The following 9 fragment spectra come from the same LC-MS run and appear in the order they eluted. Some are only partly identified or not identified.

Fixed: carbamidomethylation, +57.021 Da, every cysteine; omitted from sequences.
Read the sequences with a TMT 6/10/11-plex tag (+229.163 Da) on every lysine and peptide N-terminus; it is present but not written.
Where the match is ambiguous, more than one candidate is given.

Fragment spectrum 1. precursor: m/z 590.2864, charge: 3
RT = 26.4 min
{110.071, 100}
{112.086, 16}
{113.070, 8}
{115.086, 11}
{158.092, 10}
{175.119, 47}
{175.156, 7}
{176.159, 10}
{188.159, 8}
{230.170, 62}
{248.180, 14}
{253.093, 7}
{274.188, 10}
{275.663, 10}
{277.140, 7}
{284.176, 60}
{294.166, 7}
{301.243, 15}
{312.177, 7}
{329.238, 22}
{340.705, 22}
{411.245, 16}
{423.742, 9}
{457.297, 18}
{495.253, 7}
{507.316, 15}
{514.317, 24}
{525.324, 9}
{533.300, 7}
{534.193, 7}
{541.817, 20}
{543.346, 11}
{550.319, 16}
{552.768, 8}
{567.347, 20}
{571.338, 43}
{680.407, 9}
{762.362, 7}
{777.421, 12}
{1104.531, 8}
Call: VQGGHS(+79.97)PDDHRVR
Chance of being right: 99%
Peak assignments:
- Imm-H, 110.071
- Imm-R-NH3, 112.086
- y1-NH3, 158.092
- y1, 175.119
- intact tag, 230.170
- internal-DH, 253.093
- y2, 274.188
- y4-NH3 2+, 275.663
- y4 2+, 284.176
- internal-HR, 294.166
- a1, 301.243
- b1, 329.238
- b2, 457.297
- b8-H3PO4 2+, 495.253
- b3, 514.317
- a4, 543.346
- y4-NH3, 550.319
- b9-H3PO4 2+, 552.768
- y4, 567.347
- b4, 571.338
- b6-H3PO4, 777.421
- b9-H3PO4, 1104.531

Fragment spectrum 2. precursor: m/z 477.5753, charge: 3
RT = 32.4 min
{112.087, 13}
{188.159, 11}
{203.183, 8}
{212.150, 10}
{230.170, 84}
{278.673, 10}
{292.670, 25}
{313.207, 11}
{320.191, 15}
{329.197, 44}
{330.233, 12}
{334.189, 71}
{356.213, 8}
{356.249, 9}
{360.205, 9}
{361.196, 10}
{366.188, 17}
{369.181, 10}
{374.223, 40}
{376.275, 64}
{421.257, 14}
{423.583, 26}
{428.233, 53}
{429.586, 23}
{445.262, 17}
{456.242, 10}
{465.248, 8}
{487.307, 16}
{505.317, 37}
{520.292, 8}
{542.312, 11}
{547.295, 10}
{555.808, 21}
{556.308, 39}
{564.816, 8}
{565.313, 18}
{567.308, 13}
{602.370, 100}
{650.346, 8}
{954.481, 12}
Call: M(+15.99)DRT(+79.97)PEK
Chance of being right: 99%
Peak assignments:
- Imm-R-NH3, 112.087
- intact tag, 230.170
- b4-H3PO4 2+, 366.188
- y1, 376.275
- y5-H3PO4 2+, 421.257
- b2-CH4SO, 428.233
- precursor-CH4SO 3+, 456.242
- y2-H2O, 487.307
- y2, 505.317
- y3, 602.370

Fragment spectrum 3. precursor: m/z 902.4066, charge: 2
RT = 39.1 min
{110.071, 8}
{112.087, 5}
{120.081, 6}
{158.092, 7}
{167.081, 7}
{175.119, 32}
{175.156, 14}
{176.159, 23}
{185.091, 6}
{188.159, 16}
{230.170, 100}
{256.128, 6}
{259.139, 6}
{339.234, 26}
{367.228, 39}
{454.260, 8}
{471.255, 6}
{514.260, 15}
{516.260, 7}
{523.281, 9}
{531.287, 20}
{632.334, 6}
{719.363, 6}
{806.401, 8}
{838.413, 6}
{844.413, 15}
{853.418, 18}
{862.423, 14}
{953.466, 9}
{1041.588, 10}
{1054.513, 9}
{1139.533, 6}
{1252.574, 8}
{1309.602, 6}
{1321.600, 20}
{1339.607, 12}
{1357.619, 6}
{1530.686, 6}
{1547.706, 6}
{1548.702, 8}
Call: HSS(+79.97)ETFSSTPSATR
Chance of being right: 95%
Peak assignments:
- Imm-H, 110.071
- Imm-R-NH3, 112.087
- Imm-F, 120.081
- y1-NH3, 158.092
- internal-PS-H2O, 167.081
- y1, 175.119
- internal-PS, 185.091
- intact tag, 230.170
- internal-PSA, 256.128
- y2-NH3, 259.139
- a1, 339.234
- b1, 367.228
- b2, 454.260
- y5-NH3, 514.260
- b3-H3PO4, 523.281
- y5, 531.287
- y6, 632.334
- y7, 719.363
- y8, 806.401
- precursor-H3PO4 2+, 853.418
- y9, 953.466
- y10, 1054.513
- y12-H3PO4, 1252.574
- y13-H3PO4, 1339.607

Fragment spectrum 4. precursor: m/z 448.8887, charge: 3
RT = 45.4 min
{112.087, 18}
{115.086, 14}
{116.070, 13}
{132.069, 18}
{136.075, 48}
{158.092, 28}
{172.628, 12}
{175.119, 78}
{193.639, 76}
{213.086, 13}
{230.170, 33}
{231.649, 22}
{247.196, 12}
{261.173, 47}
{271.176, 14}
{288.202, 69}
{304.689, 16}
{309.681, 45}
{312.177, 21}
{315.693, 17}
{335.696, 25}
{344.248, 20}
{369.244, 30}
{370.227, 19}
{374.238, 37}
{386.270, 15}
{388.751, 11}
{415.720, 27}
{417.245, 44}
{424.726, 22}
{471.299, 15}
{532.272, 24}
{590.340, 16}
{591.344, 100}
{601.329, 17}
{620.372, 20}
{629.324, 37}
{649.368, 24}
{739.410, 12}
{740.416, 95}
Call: RYS(+79.97)PDELR
Chance of being right: 99%
Peak assignments:
- Imm-R-NH3, 112.087
- Imm-Y, 136.075
- y1-NH3, 158.092
- y1, 175.119
- b1 2+, 193.639
- internal-PD, 213.086
- intact tag, 230.170
- y2-NH3, 271.176
- y2, 288.202
- b3-H3PO4 2+, 309.681
- b1, 386.270
- b5-H3PO4 2+, 415.720
- y3, 417.245
- y4, 532.272
- y5, 629.324

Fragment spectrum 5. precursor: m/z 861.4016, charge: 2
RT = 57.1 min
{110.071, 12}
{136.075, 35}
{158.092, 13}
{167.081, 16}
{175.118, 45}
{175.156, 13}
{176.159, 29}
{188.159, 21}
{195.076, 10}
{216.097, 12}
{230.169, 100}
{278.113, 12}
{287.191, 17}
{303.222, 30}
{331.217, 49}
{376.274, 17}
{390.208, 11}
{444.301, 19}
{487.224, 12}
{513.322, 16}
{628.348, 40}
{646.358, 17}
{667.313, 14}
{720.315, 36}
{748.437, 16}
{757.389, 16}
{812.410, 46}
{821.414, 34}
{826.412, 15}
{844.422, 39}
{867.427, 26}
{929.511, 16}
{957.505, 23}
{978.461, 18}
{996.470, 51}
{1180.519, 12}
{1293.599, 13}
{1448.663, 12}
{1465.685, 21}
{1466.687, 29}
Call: TLS(+79.97)DESIYNSQR
Chance of being right: 99%
Peak assignments:
- Imm-Y, 136.075
- y1-NH3, 158.092
- y1, 175.118
- internal-SQ, 216.097
- intact tag, 230.169
- internal-YN, 278.113
- a1, 303.222
- b1, 331.217
- y3, 390.208
- b2, 444.301
- y4-NH3, 487.224
- b3-H3PO4, 513.322
- b4-H3PO4, 628.348
- y5, 667.313
- b5-H3PO4, 757.389
- precursor-H3PO4 2+, 812.410
- b6-H3PO4, 844.422
- y7, 867.427
- b7-H3PO4, 957.505
- y8-H2O, 978.461
- y8, 996.470
- y10-H3PO4, 1180.519
- y11-H3PO4, 1293.599

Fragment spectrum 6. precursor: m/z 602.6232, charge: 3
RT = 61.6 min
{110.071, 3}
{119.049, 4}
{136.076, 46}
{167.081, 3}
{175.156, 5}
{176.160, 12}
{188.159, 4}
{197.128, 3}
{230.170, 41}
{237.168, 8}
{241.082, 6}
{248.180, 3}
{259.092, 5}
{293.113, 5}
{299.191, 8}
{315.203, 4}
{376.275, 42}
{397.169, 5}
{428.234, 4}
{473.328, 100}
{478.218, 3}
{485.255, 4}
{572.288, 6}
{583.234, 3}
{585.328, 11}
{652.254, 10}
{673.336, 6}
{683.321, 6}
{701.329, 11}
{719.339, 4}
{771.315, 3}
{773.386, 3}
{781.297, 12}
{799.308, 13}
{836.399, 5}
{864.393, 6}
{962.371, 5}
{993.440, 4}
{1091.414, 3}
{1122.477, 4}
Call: S(+79.97)EGSEYEEIPK
Chance of being right: 99%
Peak assignments:
- Imm-Y, 136.076
- intact tag, 230.170
- y2 2+, 237.168
- internal-EE-H2O, 241.082
- internal-EE, 259.092
- internal-EY, 293.113
- y1, 376.275
- b1, 397.169
- b2-H3PO4, 428.234
- y2, 473.328
- b3-H3PO4, 485.255
- b4-H3PO4, 572.288
- b3, 583.234
- b4-H2O, 652.254
- b5-H3PO4, 701.329
- a5, 771.315
- b5-H2O, 781.297
- b5, 799.308
- b6-H3PO4, 864.393
- b6, 962.371
- b7-H3PO4, 993.440
- b7, 1091.414
- b8-H3PO4, 1122.477

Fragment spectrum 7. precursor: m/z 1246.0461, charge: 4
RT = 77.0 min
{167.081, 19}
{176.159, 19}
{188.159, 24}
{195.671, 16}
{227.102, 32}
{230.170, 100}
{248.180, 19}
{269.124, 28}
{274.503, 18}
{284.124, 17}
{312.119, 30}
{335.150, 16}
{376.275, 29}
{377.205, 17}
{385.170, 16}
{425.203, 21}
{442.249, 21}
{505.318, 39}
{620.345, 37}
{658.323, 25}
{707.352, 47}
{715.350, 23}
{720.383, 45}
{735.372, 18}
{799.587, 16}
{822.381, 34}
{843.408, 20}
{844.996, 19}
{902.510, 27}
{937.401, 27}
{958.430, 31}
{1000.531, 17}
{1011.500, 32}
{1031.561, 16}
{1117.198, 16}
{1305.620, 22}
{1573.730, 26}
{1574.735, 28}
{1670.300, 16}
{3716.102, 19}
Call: M(+15.99)ES(+79.97)EGGADDSAEEGDLLDDDDNEDRGDDQLELIKDDEK
Chance of being right: 50%
Other candidates: M(+15.99)ESEGGADDS(+79.97)AEEGDLLDDDDNEDRGDDQLELIKDDEK (prob. 10%); another sequence or form (prob. 40%)
The doubt is over which residue is modified.
Peak assignments (first sequence):
- intact tag, 230.170
- y1, 376.275
- b1, 377.205
- b2-CH4SO, 442.249
- y2, 505.318
- y3, 620.345
- y4, 735.372
- y10 2+, 844.996
- y11 2+, 902.510

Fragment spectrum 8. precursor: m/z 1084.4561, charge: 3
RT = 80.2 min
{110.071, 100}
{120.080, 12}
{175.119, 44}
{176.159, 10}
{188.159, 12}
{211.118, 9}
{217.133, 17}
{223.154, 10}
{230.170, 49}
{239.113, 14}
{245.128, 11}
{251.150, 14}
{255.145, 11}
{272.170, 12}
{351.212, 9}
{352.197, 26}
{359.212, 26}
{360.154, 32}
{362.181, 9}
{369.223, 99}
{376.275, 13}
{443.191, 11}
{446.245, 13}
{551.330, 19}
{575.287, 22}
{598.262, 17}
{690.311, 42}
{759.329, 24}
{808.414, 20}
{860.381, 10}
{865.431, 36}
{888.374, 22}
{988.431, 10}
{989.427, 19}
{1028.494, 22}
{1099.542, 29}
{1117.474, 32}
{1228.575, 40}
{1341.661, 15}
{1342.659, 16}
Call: ESEDS(+79.97)ETQPFDTHLEAYGPCLS(+79.97)PPR
Chance of being right: 90%
Other candidates: ESEDSET(+79.97)QPFDTHLEAYGPCLS(+79.97)PPR (prob. 5%)
The doubt is over which residue is modified.
Peak assignments (first sequence):
- Imm-H, 110.071
- Imm-F, 120.080
- y1, 175.119
- internal-TH-CO, 211.118
- internal-PF-CO, 217.133
- internal-HL-CO, 223.154
- intact tag, 230.170
- internal-TH, 239.113
- internal-PF, 245.128
- internal-HL, 251.150
- y2-NH3, 255.145
- y2, 272.170
- y3-H2O, 351.212
- y3-NH3, 352.197
- b1, 359.212
- internal-PFD, 360.154
- y3, 369.223
- b2, 446.245
- y5-H3PO4, 551.330
- b3, 575.287
- internal-PFDTH, 598.262
- b4, 690.311
- b5-H3PO4, 759.329
- y7-H3PO4, 808.414
- y8-H3PO4, 865.431
- b6-H3PO4, 888.374
- b7-H3PO4, 989.427
- y9-H3PO4, 1028.494
- y10-H3PO4, 1099.542
- b8-H3PO4, 1117.474
- y11-H3PO4, 1228.575
- y12-H3PO4, 1341.661
- y12-H3PO4 iso1, 1342.659

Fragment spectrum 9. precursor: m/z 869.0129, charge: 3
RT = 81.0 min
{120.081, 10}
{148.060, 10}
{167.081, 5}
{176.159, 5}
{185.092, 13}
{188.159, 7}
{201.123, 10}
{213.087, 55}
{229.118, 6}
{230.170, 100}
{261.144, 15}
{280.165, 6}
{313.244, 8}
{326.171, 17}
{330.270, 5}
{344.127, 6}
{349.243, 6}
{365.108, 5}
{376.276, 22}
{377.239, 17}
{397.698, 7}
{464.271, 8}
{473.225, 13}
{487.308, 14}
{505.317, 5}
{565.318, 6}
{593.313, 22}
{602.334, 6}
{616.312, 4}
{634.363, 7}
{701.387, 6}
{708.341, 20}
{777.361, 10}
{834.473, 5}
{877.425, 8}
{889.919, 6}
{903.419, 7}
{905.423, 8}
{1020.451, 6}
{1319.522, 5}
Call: FSEDS(+79.97)QDS(+79.97)DDEKMPDLE
Chance of being right: 99%
Peak assignments:
- Imm-F, 120.081
- y1, 148.060
- intact tag, 230.170
- y2, 261.144
- internal-PDL, 326.171
- internal-MPD, 344.127
- a1, 349.243
- b1, 377.239
- b2, 464.271
- y4, 473.225
- a3, 565.318
- b3, 593.313
- internal-DEK, 602.334
- internal-KMPD, 701.387
- b4, 708.341
- b5-H3PO4, 777.361
- b6-H3PO4, 905.423
- b7-H3PO4, 1020.451

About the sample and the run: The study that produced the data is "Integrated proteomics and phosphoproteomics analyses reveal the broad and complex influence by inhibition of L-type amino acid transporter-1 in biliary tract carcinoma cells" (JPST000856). The sample is from Homo sapiens. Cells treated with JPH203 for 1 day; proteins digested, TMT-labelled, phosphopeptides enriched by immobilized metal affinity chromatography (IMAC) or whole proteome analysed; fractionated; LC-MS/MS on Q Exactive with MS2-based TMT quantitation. Sample details: strain: KKU-100; material: biliary tract cancer cells; extract: IMAC phosphopeptide enrichment. Cleaved with trypsin. Mass spectrometer: Q Exactive.